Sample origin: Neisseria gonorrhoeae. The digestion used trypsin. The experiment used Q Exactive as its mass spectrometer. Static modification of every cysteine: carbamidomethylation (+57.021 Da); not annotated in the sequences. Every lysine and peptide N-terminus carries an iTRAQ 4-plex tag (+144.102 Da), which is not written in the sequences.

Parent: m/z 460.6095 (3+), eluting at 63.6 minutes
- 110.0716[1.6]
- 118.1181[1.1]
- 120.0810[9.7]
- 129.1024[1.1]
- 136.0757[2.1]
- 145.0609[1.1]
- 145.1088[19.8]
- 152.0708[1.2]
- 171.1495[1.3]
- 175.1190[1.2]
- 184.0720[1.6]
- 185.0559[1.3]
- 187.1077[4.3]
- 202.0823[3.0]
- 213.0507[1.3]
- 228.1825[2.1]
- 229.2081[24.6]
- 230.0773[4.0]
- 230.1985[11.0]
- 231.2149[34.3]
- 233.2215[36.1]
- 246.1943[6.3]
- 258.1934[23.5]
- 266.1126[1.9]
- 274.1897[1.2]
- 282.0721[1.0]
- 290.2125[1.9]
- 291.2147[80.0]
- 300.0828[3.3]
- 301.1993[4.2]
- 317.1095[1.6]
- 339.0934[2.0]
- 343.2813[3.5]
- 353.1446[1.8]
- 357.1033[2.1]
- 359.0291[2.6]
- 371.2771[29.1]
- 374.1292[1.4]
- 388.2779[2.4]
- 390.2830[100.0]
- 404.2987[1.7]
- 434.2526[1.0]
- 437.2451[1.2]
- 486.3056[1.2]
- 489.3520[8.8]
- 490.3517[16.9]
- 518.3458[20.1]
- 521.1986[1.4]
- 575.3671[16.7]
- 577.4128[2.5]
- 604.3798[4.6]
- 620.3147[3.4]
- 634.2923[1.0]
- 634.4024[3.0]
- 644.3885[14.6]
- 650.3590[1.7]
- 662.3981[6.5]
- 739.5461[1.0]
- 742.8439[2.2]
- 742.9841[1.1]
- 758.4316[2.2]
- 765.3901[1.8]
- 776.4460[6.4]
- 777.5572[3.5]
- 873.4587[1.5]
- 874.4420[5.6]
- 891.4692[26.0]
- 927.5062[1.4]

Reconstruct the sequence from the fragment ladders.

With m/z 460.6095 and charge 3+, the precursor has a neutral mass of 1378.807 Da.

y ions in order from the C-terminus, measured from water plus a proton (19.018):
y1 291.2147: +272.1969 = K(+144.10)
y2 390.2830: +99.0683 = V
y3 489.3520: +99.0690 = V
y4 604.3798: +115.0278 = D
Spacing between the final y ion and MH+: 775.43 = an unread stretch

With a proton (1.007) as the starting point, the b ladder from the N-terminus reads:
b1 258.1934: +257.1861 = L/I with the terminal +144.10
b2 371.2771: +113.0837 = L/I
b3 518.3458: +147.0687 = F
b4 575.3671: +57.0213 = G
b5 662.3981: +87.0310 = S
b6 776.4460: +114.0479 = N
b7 891.4692: +115.0232 = D
Last b ion to MH+ minus water: 470.33 = an unread stretch

The peptide assignment is LLFGSNDVVK, for which the calculated mass is 1378.806 Da. The mass differences alone cannot distinguish L from I.

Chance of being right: 99%
Matched peaks:
m/z 120.0810: F immonium
m/z 145.0609: int(GS)
m/z 145.1088: intact tag
m/z 184.0720: int(SN-18)
m/z 202.0823: int(SN)
m/z 230.0773: int(ND)
m/z 230.1985: a1
m/z 258.1934: b1
m/z 274.1897: y1-17
m/z 291.2147: y1
m/z 317.1095: int(SND)
m/z 343.2813: a2
m/z 371.2771: b2
m/z 374.1292: int(GSND)
m/z 390.2830: y2
m/z 489.3520: y3
m/z 490.3517: a3
m/z 518.3458: b3
m/z 575.3671: b4
m/z 604.3798: y4
m/z 634.4024: a5
m/z 644.3885: b5-18
m/z 662.3981: b5
m/z 758.4316: b6-18
m/z 776.4460: b6
m/z 873.4587: b7-18
m/z 874.4420: b7-17
m/z 891.4692: b7